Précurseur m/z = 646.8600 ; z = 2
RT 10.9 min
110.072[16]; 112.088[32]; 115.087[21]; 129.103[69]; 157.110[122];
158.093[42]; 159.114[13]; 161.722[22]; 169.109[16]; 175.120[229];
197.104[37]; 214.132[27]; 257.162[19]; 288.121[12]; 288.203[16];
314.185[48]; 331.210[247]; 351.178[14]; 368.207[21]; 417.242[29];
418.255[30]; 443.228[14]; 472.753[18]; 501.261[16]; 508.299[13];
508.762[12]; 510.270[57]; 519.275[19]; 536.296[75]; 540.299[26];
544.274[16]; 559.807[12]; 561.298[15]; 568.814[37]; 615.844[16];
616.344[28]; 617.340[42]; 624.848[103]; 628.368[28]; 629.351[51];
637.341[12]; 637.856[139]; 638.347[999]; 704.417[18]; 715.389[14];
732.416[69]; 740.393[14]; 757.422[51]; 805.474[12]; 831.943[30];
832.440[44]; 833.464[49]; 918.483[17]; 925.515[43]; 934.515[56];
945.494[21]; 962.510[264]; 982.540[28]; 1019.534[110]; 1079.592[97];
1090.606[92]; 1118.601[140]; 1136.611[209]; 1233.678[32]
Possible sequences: {"RGPGPAPVTEGVR": "99%"}
Chemical formula: C55H93N19O17
Mass error: +4.5 ppm
Share of listed intensity explained: 85%
Backbone bonds with an ion: 10 of 12
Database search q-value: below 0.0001
Source protein: Cytochrome c family protein (DVU_2483, Q728W9)
Residues: 111-123
Organism: Nitratidesulfovibrio vulgaris
Order not shown by the fragments: P5-A6, P7-V8
Annotated peaks: 112.09 imm R-NH3 | 157.11 y1-H2O | 158.09 y1-NH3 | 175.12 y1 | 197.10 b2-NH3 | 214.13 b2 | 257.16 y2-NH3 | 288.12 internal TEG | 314.19 y3-NH3 | 331.21 y3 | 351.18 b4-NH3 | 368.21 b4 | 417.24 b9(2+) | 443.23 y4-NH3 | 472.75 b10-H2O(2+) | 501.26 b11-H2O(2+) | 508.30 a6 | 510.27 b11(2+) | 519.28 b6-NH3 | 536.30 b6 | 540.30 y11(2+) | 544.27 y5-NH3 | 559.81 b12(2+) | 561.30 y5 | 568.81 y12(2+) | 637.86 prec-H2O(2+) | 638.35 prec-NH3(2+) | 715.39 b8-NH3 | 732.42 b8 | 740.39 y7-NH3 | 757.42 y7 | 805.47 a9 | 833.46 b9 | 925.52 y9 | 934.52 a10 | 945.49 b10-NH3 | 962.51 b10 | 982.54 y10 | 1019.53 b11 | 1079.59 y11 | 1090.61 a12 | 1118.60 b12 | 1136.61 y12

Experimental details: Organisms in this study: Nitratidesulfovibrio vulgaris str. Hildenborough and Methanococcus maripaludis S2. Experimental condition: material: whole cells; medium: CCMA medium, anaerobic, 37 °C; time: stationary phase. Enzyme: trypsin. Spectra from Orbitrap Exploris 480, fragmentation method HCD.